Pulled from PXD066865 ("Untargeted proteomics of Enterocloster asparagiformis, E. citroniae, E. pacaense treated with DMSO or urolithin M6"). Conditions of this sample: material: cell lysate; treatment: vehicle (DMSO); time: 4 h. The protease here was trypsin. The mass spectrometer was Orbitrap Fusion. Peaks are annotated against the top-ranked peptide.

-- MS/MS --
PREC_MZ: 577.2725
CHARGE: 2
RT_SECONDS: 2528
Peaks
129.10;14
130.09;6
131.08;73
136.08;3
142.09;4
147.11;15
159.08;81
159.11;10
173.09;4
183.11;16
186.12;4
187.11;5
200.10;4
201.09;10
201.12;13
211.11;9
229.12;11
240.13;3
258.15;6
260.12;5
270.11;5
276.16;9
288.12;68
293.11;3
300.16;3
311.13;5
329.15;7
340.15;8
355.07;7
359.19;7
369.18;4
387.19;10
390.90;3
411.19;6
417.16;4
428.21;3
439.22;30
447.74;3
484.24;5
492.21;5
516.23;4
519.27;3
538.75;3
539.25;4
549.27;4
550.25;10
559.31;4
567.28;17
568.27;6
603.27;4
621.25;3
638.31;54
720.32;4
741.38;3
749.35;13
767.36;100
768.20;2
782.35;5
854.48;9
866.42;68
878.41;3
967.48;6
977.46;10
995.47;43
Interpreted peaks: y1 +K at 147.11, y2 +E at 276.16, y3 +Y at 439.22, y4 +Q at 567.28, y5 +A at 638.31, y6 +E at 767.36, y7 +V at 866.42, y8 +E at 995.47, b2 +SA at 159.08, b3 +E at 288.12, b4 +V at 387.19, b5 +E at 516.23, y1-H2O at 129.10, y1-NH3 at 130.09, y2-H2O at 258.15, y4-H2O at 549.27, y4-NH3 at 550.25, y6-H2O at 749.35, y8-H2O at 977.46, b3-H2O at 270.11, b4-H2O at 369.18, a2 at 131.08, a3 at 260.12, a4 at 359.19, p-H2O++ at 568.27, internal AE-CO at 173.09, internal AQ at 200.10, internal AE at 201.09, internal EV-CO at 201.12, internal EV-H2O at 211.11, internal EV at 229.12, internal YE at 293.11, internal AEV at 300.16, internal EAQ-H2O at 311.13, internal EAQ at 329.15, internal VEAQ at 428.21, internal EAQY at 492.21, Imm-Y at 136.08
Proposed peptide: SAEVEAQYEK
Estimated confidence: firm
Calculated mass: 1152.5299 Da
Error: +0.5 ppm
Matched intensity: 85%
Cleavages seen: 8 of 9
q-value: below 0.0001
Taxon: [Clostridium] asparagiforme
Order taken from the database: S1-A2